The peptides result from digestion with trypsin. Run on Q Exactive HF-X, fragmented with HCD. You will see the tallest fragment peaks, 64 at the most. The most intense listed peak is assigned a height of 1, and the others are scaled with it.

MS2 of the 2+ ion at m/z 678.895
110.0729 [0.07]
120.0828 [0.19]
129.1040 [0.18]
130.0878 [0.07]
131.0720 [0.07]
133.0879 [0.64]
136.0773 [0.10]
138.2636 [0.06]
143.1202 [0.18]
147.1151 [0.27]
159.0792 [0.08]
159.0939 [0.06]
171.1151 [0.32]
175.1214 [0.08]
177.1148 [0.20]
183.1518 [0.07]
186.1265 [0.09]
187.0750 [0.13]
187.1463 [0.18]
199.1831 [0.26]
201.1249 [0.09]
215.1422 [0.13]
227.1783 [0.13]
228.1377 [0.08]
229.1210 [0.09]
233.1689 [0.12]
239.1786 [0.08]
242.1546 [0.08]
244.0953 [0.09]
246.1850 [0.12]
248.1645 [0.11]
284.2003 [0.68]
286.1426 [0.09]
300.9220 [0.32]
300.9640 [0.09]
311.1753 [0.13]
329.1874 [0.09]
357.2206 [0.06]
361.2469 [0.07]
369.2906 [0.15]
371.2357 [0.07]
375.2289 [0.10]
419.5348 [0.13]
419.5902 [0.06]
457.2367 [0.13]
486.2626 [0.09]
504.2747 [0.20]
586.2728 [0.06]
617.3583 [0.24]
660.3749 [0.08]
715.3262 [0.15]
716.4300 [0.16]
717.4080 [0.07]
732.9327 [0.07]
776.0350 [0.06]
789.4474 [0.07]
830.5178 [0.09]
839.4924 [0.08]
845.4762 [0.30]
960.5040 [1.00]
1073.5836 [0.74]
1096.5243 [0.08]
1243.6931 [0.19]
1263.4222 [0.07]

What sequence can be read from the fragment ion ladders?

The uncharged mass of the precursor at m/z 678.895 (2+) is 1355.775 Da.

The y series is read from the C-terminus and starts from water plus a proton (19.018):
y1 147.1151: +128.0973 = K
y2 246.1850: +99.0699 = V
y3 375.2289: +129.0439 = E
y4 504.2747: +129.0458 = E
y5 617.3583: +113.0836 = L/I
y6 716.4300: +99.0717 = V
y7 845.4762: +129.0462 = E
y8 960.5040: +115.0278 = D
y9 1073.5836: +113.0796 = L/I
y11 1243.6931: +170.1095 = a gap that could be A + V, or G + L/I
Delta mass, final y ion to intact peptide (MH+): 113.09 = L/I

Beginning at a proton (1.007), read the b ions from the N-terminus:
b2 171.1151: +170.1078 = a gap that could be A + V, or G + L/I
b3 284.2003: +113.0852 = L/I

Between the cleavages of b 171.1151 and y 1243.6931, by the precursor mass: 57.02 = G

The peptide assignment is LGIIDEVIEEVK, for which the calculated mass is 1355.755 Da. Note that the steps do not separate L from I.

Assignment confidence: confident
Ion assignments: y1 = 147.1151, y2 = 246.1850, y3 = 375.2289, y4 = 504.2747, y5 = 617.3583, y6 = 716.4300, y7 = 845.4762, y8 = 960.5040, y9 = 1073.5836, y11 = 1243.6931, b2 = 171.1151, b3 = 284.2003, y1-18 = 129.1040, y1-17 = 130.0878, y3-18 = 357.2206, y4-18 = 486.2626, a2 = 143.1202, int II-28 = 199.1831, int ID-28 = 201.1249, int II = 227.1783, int ID = 229.1210, int IDEV = 457.2367